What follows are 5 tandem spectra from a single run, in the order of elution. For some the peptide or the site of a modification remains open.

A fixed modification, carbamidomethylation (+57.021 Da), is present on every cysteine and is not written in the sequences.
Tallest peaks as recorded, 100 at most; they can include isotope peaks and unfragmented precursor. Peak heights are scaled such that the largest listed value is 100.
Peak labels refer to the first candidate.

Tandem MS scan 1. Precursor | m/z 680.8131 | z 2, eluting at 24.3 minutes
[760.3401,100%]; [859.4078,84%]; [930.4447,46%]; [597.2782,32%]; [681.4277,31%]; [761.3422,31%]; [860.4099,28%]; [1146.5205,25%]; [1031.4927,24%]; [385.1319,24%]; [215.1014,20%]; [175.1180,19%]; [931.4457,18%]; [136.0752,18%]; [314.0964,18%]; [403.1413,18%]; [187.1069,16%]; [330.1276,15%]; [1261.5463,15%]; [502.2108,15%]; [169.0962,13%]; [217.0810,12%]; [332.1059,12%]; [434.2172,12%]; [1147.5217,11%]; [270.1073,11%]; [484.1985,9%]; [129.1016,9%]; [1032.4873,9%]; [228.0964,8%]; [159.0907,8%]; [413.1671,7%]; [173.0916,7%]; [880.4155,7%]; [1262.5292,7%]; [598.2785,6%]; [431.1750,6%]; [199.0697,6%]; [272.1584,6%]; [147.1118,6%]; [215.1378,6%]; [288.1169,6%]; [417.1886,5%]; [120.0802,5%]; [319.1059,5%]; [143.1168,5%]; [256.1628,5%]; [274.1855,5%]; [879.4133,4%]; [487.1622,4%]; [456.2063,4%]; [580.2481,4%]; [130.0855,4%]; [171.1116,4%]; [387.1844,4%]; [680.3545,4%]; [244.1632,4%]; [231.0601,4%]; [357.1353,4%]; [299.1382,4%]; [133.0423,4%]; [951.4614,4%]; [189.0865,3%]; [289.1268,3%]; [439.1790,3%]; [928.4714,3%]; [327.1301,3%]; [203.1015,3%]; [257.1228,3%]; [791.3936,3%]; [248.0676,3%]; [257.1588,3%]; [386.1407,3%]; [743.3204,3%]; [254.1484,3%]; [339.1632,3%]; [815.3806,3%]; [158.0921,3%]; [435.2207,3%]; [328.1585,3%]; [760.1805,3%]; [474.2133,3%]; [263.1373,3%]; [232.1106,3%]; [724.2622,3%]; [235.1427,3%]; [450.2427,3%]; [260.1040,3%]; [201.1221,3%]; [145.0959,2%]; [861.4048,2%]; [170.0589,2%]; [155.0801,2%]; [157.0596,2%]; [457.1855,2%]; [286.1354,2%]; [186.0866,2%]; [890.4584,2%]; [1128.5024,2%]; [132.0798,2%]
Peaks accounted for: y1 = 175.1180; y2 = 274.1855; y3 = 434.2172; y4 = 597.2782; y5 = 760.3401; y6 = 859.4078; y7 = 930.4447; y8 = 1031.4927; y9 = 1146.5205; b2 = 215.1014; b3 = 330.1276; b4 = 431.1750; b5 = 502.2108; y1-NH3 = 158.0921; y2-NH3 = 257.1588; y3-NH3 = 417.1886; y4-NH3 = 580.2481; y5-NH3 = 743.3204; y9-H2O = 1128.5024; b4-H2O = 413.1671; b5-H2O = 484.1985; a2 = 187.1069; a5 = 474.2133; int. AV-CO = 143.1168; int. TA-CO = 145.0959; int. TA-H2O = 155.0801; int. AV = 171.1116; int. TA = 173.0916; int. DT-CO = 189.0865; int. DT-H2O = 199.0697; int. DT = 217.0810; int. CV-CO = 232.1106; int. VY-CO = 235.1427; int. TAV-H2O = 254.1484; int. CV = 260.1040; int. VY = 263.1373; int. DTA-H2O = 270.1073; int. TAV = 272.1584; int. DTA = 288.1169; int. YY-CO = 299.1382; int. YY = 327.1301; int. DTAV = 387.1844; int. TAVY = 435.2207; int. YYC = 487.1622; Imm-C(cam) = 133.0423; Imm-Y = 136.0752; y4 iso1 = 598.2785; y5 iso1 = 761.3422; y6 iso1 = 860.4099; y7 iso1 = 931.4457; y8 iso1 = 1032.4873; y9 iso1 = 1147.5217
Top hit: AE(me)DTAVYYCVR (very likely)
Cleavages seen: 9 of 10 | Organism: Homo sapiens | Residues whose order the peaks leave open: A1-E2

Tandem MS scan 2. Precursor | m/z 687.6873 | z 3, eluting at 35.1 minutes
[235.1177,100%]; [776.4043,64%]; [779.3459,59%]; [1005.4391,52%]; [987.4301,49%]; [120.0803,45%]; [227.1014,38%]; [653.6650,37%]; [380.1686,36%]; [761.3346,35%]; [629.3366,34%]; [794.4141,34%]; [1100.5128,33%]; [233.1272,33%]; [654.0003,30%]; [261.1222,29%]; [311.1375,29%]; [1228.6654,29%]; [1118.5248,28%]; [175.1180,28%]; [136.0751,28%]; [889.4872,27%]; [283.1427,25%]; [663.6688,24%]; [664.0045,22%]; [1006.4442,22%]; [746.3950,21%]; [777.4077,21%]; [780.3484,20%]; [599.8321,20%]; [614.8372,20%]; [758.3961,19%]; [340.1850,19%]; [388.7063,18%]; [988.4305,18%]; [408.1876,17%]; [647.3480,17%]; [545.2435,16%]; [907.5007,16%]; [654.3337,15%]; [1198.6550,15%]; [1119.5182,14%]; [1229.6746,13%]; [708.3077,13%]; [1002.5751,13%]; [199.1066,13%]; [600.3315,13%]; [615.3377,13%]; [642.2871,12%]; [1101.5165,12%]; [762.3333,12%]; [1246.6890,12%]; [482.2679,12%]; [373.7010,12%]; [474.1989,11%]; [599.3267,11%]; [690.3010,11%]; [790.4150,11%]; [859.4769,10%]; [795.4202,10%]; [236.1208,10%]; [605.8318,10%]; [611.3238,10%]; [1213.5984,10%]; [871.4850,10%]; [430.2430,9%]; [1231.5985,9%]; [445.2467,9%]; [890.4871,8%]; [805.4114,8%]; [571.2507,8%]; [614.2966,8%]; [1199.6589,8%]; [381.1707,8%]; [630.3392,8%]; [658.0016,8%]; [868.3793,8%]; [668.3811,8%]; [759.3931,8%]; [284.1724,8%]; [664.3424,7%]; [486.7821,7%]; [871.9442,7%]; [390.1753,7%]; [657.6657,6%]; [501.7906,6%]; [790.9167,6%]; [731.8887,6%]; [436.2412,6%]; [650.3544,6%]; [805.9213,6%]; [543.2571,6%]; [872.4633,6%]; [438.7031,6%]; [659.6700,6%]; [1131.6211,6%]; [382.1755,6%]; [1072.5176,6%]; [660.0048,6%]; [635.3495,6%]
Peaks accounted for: y1 = 175.1180; b2 = 235.1177; b4 = 545.2435; b5 = 708.3077; b6 = 779.3459; b6^2 = 390.1753; b7^2 = 438.7031; b8 = 1005.4391; b9 = 1118.5248; b10 = 1231.5985; b3-H2O = 380.1686; b5-H2O = 690.3010; b6-H2O = 761.3346; b8-H2O = 987.4301; b9-H2O = 1100.5128; b10-H2O = 1213.5984; int. PEL = 340.1850; int. FYA = 382.1755; int. PYF = 408.1876; int. YFY = 474.1989; int. PYFY = 571.2507; int. PELLF = 600.3315; int. PYFYA = 642.2871; Imm-F = 120.0803; Imm-Y = 136.0751; b2 iso1 = 236.1208; b3-H2O iso1 = 381.1707; b6-H2O iso1 = 762.3333; b6 iso1 = 780.3484; b8-H2O iso1 = 988.4305; b8 iso1 = 1006.4442; b9-H2O iso1 = 1101.5165; b9 iso1 = 1119.5182
Top hit: HPYFYAPELLFFAK(hex)R (very likely)
Cleavages seen: 9 of 14 | Organism: Homo sapiens | Residues whose order the peaks leave open: H1-P2, Y3-F4, F11-K14

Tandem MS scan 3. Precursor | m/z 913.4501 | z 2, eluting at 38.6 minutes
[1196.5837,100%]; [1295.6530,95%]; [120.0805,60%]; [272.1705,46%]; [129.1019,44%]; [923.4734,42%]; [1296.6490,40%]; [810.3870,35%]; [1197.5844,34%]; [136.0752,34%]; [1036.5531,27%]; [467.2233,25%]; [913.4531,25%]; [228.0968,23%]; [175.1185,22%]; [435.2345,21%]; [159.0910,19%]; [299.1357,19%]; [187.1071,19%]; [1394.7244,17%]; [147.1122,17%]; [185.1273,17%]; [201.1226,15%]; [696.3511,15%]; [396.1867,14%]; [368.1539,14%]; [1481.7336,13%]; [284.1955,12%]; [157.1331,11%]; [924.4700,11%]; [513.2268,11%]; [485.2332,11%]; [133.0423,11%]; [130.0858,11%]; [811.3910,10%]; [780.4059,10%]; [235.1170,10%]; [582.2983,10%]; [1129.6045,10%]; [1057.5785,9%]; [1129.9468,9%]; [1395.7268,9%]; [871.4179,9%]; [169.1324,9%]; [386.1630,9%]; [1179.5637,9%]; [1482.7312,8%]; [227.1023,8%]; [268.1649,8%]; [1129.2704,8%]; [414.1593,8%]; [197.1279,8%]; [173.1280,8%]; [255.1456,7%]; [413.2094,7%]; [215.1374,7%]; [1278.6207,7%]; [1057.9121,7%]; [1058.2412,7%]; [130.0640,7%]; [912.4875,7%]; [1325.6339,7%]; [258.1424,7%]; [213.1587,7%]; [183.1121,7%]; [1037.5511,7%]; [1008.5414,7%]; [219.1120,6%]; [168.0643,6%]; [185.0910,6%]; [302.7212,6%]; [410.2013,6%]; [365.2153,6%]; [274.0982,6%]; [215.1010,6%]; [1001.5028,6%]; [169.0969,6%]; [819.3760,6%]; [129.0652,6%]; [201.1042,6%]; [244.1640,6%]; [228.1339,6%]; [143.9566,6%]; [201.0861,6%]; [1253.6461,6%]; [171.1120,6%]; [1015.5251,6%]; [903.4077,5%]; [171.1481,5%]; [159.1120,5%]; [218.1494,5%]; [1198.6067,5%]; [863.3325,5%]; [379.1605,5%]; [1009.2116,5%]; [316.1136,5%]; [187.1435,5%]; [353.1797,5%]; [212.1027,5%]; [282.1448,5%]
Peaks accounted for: y1 = 175.1185; y2 = 272.1705; y3 = 435.2345; y4 = 582.2983; y5 = 696.3511; y6 = 810.3870; y7 = 923.4734; y8 = 1036.5531; y9 = 1196.5837; y10 = 1295.6530; y11 = 1394.7244; y2-NH3 = 255.1456; y9-NH3 = 1179.5637; y10-NH3 = 1278.6207; b3-H2O = 228.0968; b4-H2O = 299.1357; b5-H2O = 414.1593; b6-H2O = 513.2268; int. S(fo)V-CO = 187.1071; int. S(fo)V = 215.1010; int. LN = 228.1339; Imm-F = 120.0805; Imm-C(cam) = 133.0423; Imm-Y = 136.0752; y6 iso1 = 811.3910; y7 iso1 = 924.4700; y8 iso1 = 1037.5511; y9 iso1 = 1197.5844; y10 iso1 = 1296.6490; y11 iso1 = 1395.7268
Top hit: SGTAS(fo)VVCLLNNFYPR (likely)

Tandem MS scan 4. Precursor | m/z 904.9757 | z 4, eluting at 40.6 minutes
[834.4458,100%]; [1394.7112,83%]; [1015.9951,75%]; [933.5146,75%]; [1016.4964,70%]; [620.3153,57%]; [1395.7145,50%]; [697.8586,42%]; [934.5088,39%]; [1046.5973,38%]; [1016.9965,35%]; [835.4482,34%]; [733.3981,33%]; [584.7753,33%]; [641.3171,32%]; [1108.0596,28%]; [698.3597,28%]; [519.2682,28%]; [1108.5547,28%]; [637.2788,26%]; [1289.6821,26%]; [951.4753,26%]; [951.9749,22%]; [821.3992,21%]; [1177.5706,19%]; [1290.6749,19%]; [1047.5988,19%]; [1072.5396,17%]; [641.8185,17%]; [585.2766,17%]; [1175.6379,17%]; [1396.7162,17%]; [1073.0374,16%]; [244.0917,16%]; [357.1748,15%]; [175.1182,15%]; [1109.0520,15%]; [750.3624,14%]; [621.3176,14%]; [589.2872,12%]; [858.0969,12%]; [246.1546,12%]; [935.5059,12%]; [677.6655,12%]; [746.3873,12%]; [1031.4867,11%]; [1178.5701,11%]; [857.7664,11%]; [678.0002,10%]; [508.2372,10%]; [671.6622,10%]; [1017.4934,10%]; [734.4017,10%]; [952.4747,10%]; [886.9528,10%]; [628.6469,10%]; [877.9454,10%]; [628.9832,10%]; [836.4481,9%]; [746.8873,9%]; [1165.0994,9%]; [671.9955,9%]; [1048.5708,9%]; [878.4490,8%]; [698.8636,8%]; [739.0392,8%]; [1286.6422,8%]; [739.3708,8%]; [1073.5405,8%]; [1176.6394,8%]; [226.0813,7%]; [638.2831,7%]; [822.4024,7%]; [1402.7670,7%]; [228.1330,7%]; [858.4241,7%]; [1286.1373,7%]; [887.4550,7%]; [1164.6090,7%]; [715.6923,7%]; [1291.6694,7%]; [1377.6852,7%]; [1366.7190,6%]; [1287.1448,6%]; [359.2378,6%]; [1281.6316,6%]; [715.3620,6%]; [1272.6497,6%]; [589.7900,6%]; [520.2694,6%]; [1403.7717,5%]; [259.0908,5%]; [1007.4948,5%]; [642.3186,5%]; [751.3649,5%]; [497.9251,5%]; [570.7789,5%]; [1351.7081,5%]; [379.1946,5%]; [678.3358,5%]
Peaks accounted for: none
Top hit: unknown

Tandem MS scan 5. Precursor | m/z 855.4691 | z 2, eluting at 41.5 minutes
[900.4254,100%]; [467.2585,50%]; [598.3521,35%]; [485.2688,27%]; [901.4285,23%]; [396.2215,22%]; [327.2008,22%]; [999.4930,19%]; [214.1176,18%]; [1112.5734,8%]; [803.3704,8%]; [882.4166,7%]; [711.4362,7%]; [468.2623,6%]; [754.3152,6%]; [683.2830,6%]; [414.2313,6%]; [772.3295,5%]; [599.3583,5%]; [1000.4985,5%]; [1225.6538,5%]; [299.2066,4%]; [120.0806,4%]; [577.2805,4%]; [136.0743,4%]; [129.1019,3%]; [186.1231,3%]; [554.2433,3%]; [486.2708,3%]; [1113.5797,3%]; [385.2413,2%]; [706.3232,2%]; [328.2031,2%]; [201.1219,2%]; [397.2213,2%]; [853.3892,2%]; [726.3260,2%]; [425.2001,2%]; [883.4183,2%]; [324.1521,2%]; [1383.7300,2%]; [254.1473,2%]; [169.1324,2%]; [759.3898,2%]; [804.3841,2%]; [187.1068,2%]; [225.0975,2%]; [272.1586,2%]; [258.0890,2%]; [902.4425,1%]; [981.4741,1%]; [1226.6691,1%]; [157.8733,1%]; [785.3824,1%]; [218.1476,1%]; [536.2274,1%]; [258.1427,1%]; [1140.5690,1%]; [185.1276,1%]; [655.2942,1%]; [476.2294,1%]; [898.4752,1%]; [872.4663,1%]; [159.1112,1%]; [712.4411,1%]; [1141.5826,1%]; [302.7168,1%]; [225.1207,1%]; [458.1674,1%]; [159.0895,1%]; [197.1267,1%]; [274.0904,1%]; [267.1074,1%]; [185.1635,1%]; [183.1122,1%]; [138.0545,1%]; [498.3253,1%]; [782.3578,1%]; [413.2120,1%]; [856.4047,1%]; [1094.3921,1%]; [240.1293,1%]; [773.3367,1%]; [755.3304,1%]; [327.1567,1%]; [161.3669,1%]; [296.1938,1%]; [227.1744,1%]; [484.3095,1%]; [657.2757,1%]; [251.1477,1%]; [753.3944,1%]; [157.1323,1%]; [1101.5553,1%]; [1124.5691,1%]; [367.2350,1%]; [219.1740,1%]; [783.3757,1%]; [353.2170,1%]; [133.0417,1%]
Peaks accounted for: y2 = 218.1476; y4 = 476.2294; y5 = 577.2805; y6 = 706.3232; y7 = 803.3704; y8 = 900.4254; y9 = 999.4930; y10 = 1112.5734; y11 = 1225.6538; y13 = 1383.7300; b2 = 214.1176; b3 = 327.2008; b4 = 414.2313; b5 = 485.2688; b6 = 598.3521; b7 = 711.4362; y1-H2O = 129.1019; y2-NH3 = 201.1219; y8-H2O = 882.4166; y9-H2O = 981.4741; b4-H2O = 396.2215; b5-H2O = 467.2585; a2 = 186.1231; a3 = 299.2066; int. AL-CO = 157.1323; int. VP-CO = 169.1324; int. AL = 185.1276; int. VP = 197.1267; int. II = 227.1744; int. ISA-H2O = 254.1473; int. ISA = 272.1586; int. PPE = 324.1521; int. IISA = 385.2413; int. PPET = 425.2001; int. PPETE = 554.2433; int. PPETEE = 683.2830; b3 iso1 = 328.2031; b4-H2O iso1 = 397.2213; b5-H2O iso1 = 468.2623; b5 iso1 = 486.2708; b6 iso1 = 599.3583; b7 iso1 = 712.4411; y8-H2O iso1 = 883.4183; y8 iso1 = 901.4285; y9 iso1 = 1000.4985; y10 iso1 = 1113.5797
Top hit: (carb)-GIISALLVPPETEEAK (very likely)
Cleavages seen: 12 of 15 | Organism: Homo sapiens | Residues whose order the peaks leave open: G1-I2, A15-K16

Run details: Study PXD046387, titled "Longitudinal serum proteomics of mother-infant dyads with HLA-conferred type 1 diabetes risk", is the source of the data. The sample was sourced from Homo sapiens. Experimental condition: material: serum; clinical group: HLA-conferred type 1 diabetes risk; time: time of delivery. The digest was prepared with trypsin. Acquisition: HCD on Q Exactive HF.